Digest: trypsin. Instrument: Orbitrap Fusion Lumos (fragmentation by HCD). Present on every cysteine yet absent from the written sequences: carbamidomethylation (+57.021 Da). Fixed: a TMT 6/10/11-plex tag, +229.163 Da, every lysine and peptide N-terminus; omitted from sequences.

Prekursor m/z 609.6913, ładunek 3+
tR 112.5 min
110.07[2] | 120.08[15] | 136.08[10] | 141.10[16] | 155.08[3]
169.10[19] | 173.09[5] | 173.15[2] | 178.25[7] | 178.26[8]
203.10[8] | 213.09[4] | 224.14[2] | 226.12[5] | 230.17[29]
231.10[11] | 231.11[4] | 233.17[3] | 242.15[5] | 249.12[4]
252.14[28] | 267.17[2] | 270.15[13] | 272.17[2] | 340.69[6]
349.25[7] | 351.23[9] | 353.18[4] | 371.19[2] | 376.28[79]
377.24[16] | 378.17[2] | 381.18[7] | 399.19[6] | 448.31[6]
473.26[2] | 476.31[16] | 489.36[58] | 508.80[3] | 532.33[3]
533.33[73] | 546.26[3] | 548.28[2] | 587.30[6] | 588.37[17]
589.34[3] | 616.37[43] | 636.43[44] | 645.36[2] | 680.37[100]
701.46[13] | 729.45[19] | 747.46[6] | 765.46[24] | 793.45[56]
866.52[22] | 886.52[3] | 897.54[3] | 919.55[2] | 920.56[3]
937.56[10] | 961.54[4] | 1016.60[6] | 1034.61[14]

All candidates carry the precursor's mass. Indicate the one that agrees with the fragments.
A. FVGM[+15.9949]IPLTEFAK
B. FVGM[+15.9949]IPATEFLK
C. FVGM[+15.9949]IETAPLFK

Option B, FVGM[+15.9949]IPATEFLK. The counts of b and y ions that match are 8 for A, 12 for B and 8 for C.

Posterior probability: 99%
Peak identities:
F immonium: 120.08
int PA-CO: 141.10
int AT-H2O: 155.08
int PA: 169.10
int AT: 173.09
int TE-CO: 203.10
int TE-H2O: 213.09
cleaved tag: 230.17
int TE: 231.10
int PAT-H2O: 252.14
int PAT: 270.15
a1: 349.25
y1: 376.28
b1: 377.24
int TEF: 378.17
int PATE: 399.19
a2: 448.31
b2: 476.31
y2: 489.36
y7-H2O^2: 508.80
b3: 533.33
int PATEF: 546.26
b4-CH4SO: 616.37
y3: 636.43
b4: 680.37
b5-CH4SO: 729.45
y4-H2O: 747.46
b5: 793.45
y5: 866.52
b7-CH4SO: 897.54
y6-H2O: 919.55
y6-H2O iso1: 920.56
y6: 937.56
b7: 961.54
y7-H2O: 1016.60
y7: 1034.61